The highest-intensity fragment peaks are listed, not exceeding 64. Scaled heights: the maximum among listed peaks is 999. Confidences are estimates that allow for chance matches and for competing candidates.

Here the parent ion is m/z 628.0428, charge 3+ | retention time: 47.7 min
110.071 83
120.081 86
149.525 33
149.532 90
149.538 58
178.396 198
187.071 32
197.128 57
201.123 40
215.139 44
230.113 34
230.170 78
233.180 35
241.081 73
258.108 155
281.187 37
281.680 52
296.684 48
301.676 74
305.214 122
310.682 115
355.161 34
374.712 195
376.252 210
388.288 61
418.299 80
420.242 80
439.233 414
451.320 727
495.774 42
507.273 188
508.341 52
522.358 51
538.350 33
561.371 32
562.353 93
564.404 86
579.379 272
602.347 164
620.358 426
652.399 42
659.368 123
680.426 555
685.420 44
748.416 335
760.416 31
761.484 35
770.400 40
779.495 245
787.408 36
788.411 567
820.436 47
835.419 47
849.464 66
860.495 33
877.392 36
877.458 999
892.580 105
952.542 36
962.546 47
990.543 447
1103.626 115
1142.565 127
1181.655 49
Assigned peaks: 451.320 y1 | 579.379 y2 | 680.426 y3 | 779.495 y4 | 892.580 y5 | 420.242 b1 | 507.273 b2 | 620.358 b3 | 748.416 b4 | 877.458 b5 | 990.543 b6 | 1103.626 b7 | 561.371 y2-H2O | 562.353 y2-NH3 | 281.680 y2-NH3^2+ | 761.484 y4-H2O | 602.347 b3-H2O | 849.464 a5 | 962.546 a6 | 201.123 internal SL | 230.113 internal TQ | 258.108 internal QE | 305.214 cleaved tag
Candidate sequences:
  (+304.21)-DSLQELLVTQK(+304.21) (99%)
Modifications: a TMTpro tag on the N-terminus and a TMTpro tag on K11
Chemical formula: C71[13C]14H146N16[15N]4O26
Mass error: -0.1 ppm
Bonds covered: 10 of 10
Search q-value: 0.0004
Protein: Pre-mRNA-splicing factor CWC15 (CWC15, Q03772)
Residues: 92-102
Species: Saccharomyces cerevisiae
Precursor neutral mass: 1881.107 Da

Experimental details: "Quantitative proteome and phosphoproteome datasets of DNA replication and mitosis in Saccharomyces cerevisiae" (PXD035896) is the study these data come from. Source organism: Saccharomyces cerevisiae. Cells harvested by centrifugation, rinsed with 20% TCA, digested, TMT-labelled and multiplexed; proteome and phosphopeptide-enriched fractions analysed on Orbitrap Fusion Lumos and Orbitrap Eclipse. The sample: strain: W303; material: cells; genotype: wild type; medium: YEPD (yeast extract, peptone, glucose); method: TMT isobaric labelling. Protease for the digest: trypsin. Fragmentation was done with HCD.